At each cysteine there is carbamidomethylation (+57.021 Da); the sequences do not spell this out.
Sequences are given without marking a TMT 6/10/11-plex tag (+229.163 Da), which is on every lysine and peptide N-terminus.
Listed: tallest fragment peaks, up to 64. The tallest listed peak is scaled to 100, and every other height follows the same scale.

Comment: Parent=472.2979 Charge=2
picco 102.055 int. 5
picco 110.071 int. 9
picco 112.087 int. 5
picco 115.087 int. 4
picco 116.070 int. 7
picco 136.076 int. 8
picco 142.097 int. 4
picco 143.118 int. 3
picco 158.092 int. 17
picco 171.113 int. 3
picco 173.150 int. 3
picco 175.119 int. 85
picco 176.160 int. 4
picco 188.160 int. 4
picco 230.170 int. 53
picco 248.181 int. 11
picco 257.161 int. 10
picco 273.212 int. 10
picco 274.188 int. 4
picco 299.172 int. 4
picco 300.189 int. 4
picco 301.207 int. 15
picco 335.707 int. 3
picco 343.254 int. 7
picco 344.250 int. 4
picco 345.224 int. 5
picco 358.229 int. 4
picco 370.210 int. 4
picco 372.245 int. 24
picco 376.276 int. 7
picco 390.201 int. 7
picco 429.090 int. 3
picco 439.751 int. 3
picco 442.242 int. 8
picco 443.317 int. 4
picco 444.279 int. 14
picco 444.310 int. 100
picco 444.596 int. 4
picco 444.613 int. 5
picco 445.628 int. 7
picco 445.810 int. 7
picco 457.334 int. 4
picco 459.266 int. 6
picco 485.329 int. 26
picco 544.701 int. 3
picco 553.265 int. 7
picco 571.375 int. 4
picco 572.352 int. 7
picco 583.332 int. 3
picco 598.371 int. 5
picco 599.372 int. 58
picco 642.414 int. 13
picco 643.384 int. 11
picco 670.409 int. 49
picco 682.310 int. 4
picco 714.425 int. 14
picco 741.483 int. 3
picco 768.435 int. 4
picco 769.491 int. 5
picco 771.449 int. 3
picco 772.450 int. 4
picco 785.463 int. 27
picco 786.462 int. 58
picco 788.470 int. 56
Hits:
1. AALNAVR, 0.99
Modified residues: only the fixed ones | Chemical formula: C38[13C]4H75N12[15N]O11 | Calculated mass: 942.5814 Da | Precursor mass error: -0.1 ppm | Cleavages seen: 6 of 6 | Source protein: Na(+)/H(+) exchange regulatory cofactor NHE-RF1 (Nherf1, Q9JJ19) | Measured neutral mass: 942.581 Da | Residues the ladder does not order: none
What each peak is: y(1) 175.119 | y(2) 274.188 | y(3) 345.224 | y(4) 459.266 | y(5) 572.352 | y(6) 643.384 | b(1) 301.207 | b(2) 372.245 | b(3) 485.329 | b(4) 599.372 | b(5) 670.409 | y(1)-NH3 158.092 | y(2)-NH3 257.161 | y(4)-NH3 442.242 | a(1) 273.212 | a(2) 344.250 | a(3) 457.334 | a(4) 571.375 | a(5) 642.414 | int(AV-CO) 143.118 | int(AV) 171.113 | int(ALN) 299.172 | int(ALNA) 370.210 | imm(R-NH3) 112.087 | intact tag 230.170

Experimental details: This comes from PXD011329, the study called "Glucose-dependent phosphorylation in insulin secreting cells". The analysed material came from Rattus norvegicus. Sample details: strain: INS-1E; material: cell lysate; medium: Krebs-Ringer bicarbonate HEPES buffer; multiplexed conditions: high glucose 16.7 mM and low glucose 2.5 mM at 5, 30 and 60 min. Protease: trypsin. Spectrometer: LTQ Orbitrap Elite.